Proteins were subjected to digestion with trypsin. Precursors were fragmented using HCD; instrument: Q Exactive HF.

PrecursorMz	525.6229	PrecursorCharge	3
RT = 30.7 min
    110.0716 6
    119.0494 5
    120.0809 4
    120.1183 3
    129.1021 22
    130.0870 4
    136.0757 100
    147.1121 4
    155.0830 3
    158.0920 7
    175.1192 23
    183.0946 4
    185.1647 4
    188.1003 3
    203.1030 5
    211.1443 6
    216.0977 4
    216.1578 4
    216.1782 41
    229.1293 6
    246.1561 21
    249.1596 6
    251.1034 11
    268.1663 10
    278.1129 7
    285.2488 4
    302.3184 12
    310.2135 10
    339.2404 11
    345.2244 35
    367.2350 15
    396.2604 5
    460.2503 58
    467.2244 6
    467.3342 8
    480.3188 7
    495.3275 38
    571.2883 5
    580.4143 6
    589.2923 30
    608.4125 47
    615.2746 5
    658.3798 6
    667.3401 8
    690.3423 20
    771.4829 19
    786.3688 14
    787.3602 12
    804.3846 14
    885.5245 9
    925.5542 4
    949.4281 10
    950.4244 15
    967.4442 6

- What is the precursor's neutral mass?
  1573.847 Da, found by subtracting 1.00728 from the m/z and multiplying the difference by 3.

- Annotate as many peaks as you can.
  - y_1 +R, 175.1192
- y_2 +A, 246.1561
- y_3 +V, 345.2244
- y_4 +D, 460.2503
- y_5 +E, 589.2923
- y_6 +T, 690.3423
- y_7 +N, 804.3846
- y_8 +Y, 967.4442
- b_4, 396.2604
- b_5 +V, 495.3275
- b_6 +I, 608.4125
- b_7 +Y, 771.4829
- b_8 +N, 885.5245
- y_1-NH3, 158.0920
- y_2-NH3, 229.1293
- y_5-H2O, 571.2883
- y_7-H2O, 786.3688
- y_7-NH3, 787.3602
- y_8-H2O, 949.4281
- y_8-NH3, 950.4244
- a_5, 467.3342
- a_6, 580.4143
- int(GP), 155.0830
- int(PL), 211.1443
- int(NT), 216.0977
- int(GPL), 268.1663
- int(YN), 278.1129
- int(PLV), 310.2135
- int(GPLV), 367.2350
- Y immonium, 136.0757

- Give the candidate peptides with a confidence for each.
  KGPLVIYNTEDVAR, 99%

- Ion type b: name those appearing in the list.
  b4, b5, b6, b7 and b8.

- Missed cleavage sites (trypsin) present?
  After K1; 1 in total.